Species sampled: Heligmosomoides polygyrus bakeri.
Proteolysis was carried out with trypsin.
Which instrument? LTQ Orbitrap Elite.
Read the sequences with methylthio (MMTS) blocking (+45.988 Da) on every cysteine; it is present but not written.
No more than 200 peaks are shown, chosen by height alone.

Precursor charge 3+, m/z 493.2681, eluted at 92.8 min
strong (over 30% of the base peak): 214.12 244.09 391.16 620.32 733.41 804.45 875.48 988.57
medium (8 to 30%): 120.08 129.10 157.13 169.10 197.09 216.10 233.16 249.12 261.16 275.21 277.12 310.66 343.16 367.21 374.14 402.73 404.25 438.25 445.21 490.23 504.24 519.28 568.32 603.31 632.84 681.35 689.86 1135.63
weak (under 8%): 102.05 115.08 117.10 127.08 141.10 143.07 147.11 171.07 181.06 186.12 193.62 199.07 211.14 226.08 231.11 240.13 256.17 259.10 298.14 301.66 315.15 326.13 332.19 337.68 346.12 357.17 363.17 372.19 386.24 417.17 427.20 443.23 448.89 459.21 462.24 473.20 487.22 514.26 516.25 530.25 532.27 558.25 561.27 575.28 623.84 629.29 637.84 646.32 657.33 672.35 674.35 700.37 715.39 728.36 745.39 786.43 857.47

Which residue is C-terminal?
The residue is lysine (K).

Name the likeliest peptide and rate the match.
VNEFIAAITDEKK [firm]

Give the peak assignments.
y8 = 875.48; y5 = 620.32; y7 = 804.45; y6 = 733.41; internal-NEF = 391.16; internal-NE = 244.09; y9 = 988.57; b2 = 214.12; internal-EF = 277.12; y4 = 519.28; F immonium = 120.08; b3 = 343.16; y2 = 275.21; internal-FI-CO = 233.16; internal-EF-CO = 249.12; y10 = 1135.63; y8(2+) = 438.25; b2-NH3 = 197.09; internal-NE-CO = 216.10; y12(2+) = 689.86; y1-H2O = 129.10; y3 = 404.25; b4 = 490.23; y10(2+) = 568.32; y6(2+) = 367.21; y7(2+) = 402.73; y5(2+) = 310.66; internal-FI = 261.16; b5 = 603.31; y11(2+) = 632.84; y12-NH3(2+) = 681.35; internal-NEFI = 504.24; y11-H2O(2+) = 623.84; a2 = 186.12; b4-NH3 = 473.20; b6 = 674.35; internal-IAA = 256.17; y3-H2O = 386.24; internal-TDE = 346.12; internal-NE-H2O = 226.08; y1 = 147.11; b3-NH3 = 326.13; b7 = 745.39; b7-NH3 = 728.36; y8-H2O = 857.47; b6-NH3 = 657.33; a4 = 462.24; y6-H2O = 715.39; y7-H2O = 786.43; internal-ITDE = 459.21; E immonium = 102.05; y5-H2O(2+) = 301.66; y3-H2O(2+) = 193.62

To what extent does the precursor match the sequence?
The mass error is 0.0 ppm, as the calculated m/z is 493.2681.

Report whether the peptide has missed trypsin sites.
No cut occurred after K12, so the count is 1.

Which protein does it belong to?
F-BAR domain-containing protein (HPBE_LOCUS9834, A0A3P7ZEG5), residues 907 to 919.